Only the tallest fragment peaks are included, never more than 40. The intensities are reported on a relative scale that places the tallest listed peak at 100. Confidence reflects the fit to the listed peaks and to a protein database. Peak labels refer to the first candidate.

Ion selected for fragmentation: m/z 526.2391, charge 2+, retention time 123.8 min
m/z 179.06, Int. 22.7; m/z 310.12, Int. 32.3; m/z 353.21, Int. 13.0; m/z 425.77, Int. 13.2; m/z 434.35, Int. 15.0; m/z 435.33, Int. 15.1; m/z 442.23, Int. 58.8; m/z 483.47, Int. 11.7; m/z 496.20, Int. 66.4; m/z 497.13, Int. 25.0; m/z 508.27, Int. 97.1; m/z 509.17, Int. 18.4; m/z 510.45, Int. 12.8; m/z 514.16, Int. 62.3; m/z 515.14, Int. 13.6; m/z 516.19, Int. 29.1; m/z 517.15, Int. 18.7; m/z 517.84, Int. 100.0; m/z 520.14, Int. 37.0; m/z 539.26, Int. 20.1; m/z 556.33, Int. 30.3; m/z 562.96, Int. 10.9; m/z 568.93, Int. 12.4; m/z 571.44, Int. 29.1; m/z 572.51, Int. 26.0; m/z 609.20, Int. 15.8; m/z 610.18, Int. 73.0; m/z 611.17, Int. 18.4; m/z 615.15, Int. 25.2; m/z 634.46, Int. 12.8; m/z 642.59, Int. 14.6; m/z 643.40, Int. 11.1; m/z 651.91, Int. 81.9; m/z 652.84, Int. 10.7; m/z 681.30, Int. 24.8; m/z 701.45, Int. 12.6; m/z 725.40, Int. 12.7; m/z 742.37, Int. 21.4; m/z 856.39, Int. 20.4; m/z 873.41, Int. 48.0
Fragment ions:
m/z 179.06: y1
m/z 310.12: y2
m/z 353.21: b4-H2O
m/z 442.23: b5
m/z 496.20: y3
m/z 497.13: y3 iso1
m/z 539.26: b6-NH3
m/z 556.33: b6
m/z 610.18: y4
m/z 611.17: y4 iso1
m/z 681.30: y5
m/z 725.40: b7-NH3
m/z 742.37: b7
m/z 856.39: b8-NH3
m/z 873.41: b8
Peptide candidates:
1. GISLANWMC[+57.0215], probability 99%
Calculated mass: 1050.4627 Da; Error: +0.9 ppm; Explained intensity: 41%; From protein: Lysozyme C (LYZ, P61626); Location: 40-48; Neutral mass: 1050.464 Da; Residues the ladder does not order: G1-L4

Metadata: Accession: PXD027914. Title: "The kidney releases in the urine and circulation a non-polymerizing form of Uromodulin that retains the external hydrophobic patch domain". The sample originates from Homo sapiens. Experimental condition: method: Orbitrap Fusion Lumos, trypsin digest, CID. For digestion, trypsin was used. Fragmented using CID. The fragment scans are low resolution (about ±0.5 m/z).